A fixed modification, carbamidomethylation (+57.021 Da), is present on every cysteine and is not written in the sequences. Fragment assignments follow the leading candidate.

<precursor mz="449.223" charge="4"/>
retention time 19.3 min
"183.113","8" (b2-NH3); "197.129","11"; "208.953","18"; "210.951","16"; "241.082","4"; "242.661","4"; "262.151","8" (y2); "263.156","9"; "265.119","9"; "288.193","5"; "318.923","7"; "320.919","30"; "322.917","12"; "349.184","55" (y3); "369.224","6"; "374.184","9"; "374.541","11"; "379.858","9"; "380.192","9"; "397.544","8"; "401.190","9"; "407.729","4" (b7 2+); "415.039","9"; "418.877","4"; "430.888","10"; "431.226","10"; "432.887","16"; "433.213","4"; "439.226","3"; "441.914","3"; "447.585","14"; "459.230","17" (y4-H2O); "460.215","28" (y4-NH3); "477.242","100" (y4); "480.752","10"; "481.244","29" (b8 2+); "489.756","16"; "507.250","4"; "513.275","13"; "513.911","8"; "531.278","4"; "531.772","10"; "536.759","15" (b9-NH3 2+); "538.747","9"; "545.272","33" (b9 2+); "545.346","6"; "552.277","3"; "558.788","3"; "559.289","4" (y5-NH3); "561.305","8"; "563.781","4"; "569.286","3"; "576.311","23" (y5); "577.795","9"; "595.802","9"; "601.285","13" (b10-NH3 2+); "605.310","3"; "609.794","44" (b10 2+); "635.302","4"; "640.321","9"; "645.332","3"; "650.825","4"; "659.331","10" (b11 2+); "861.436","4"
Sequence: KALSRQ[Deamidated]EM[Oxidation]QEVQSSR
Chance of being right: 70%
Alternatives: KALSRQEM[Oxidation]Q[Deamidated]EVQSSR - 20%
Too few site-determining ions to place the modification firmly.
Source protein: Heterogeneous nuclear ribonucleoproteins A2/B1 (HNRNPA2B1, P22626)
Location: 186-200
Observed mass: 1792.863 Da

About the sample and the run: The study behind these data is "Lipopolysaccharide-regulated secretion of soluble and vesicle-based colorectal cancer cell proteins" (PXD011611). The sample under study is from Homo sapiens. Protein digestion was performed with trypsin. Tandem mass spectra were obtained on Q Exactive by means of HCD fragmentation.